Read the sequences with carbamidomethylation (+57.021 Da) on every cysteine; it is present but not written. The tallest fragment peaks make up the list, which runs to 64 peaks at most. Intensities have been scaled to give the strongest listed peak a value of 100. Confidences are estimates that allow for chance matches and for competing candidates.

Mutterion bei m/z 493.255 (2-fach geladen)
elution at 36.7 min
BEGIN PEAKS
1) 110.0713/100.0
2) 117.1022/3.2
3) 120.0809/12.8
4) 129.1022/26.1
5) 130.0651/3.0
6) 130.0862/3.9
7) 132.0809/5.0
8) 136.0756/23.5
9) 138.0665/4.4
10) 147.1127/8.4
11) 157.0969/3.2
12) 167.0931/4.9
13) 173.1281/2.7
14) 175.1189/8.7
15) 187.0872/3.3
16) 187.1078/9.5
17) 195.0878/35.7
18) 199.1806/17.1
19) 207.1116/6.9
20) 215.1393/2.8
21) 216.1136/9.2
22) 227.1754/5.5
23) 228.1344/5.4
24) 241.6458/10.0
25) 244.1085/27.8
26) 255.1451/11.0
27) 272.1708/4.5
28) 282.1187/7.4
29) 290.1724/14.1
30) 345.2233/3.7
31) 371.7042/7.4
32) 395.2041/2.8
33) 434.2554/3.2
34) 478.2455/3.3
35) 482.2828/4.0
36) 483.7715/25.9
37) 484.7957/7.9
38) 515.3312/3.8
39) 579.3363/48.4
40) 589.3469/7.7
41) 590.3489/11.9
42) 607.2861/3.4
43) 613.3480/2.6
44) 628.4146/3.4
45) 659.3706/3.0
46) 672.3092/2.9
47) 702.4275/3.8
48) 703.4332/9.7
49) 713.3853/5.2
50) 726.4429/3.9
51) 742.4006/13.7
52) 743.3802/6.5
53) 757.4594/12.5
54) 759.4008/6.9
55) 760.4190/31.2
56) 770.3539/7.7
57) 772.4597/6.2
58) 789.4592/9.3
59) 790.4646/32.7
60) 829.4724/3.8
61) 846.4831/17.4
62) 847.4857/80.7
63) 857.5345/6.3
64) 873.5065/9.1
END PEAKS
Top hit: GWYPHLGR
P(correct): 0.95
Theoretical neutral mass: 984.4930 Da | Share of listed intensity explained: 34% | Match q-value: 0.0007 | Protein: Lactadherin (Mfge8, P21956) | Observed mass: 984.495 Da | Cleavage: one end was not made by the enzyme | Residues the ladder does not order: G1-W2, L6-G7
Peaks accounted for: [(175.1189, "y1"), (345.2233, "y3"), (482.2828, "y4"), (241.6458, "y4++"), (579.3363, "y5"), (290.1724, "y5++"), (742.4006, "y6"), (371.7042, "y6++"), (244.1085, "b2"), (216.1136, "a2"), (110.0713, "imm(H)"), (136.0756, "imm(Y)")]

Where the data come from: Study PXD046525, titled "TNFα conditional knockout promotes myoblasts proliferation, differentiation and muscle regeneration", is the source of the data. Sample origin: Mus musculus. Sample conditions: material: primary myoblasts; genotype: floxed control (Tnf flox); time: 2 days differentiation; extract: cytoplasmic protein fraction. The proteins underwent trypsin digestion. The instrument in this experiment was Orbitrap Exploris 480; ions were fragmented by HCD.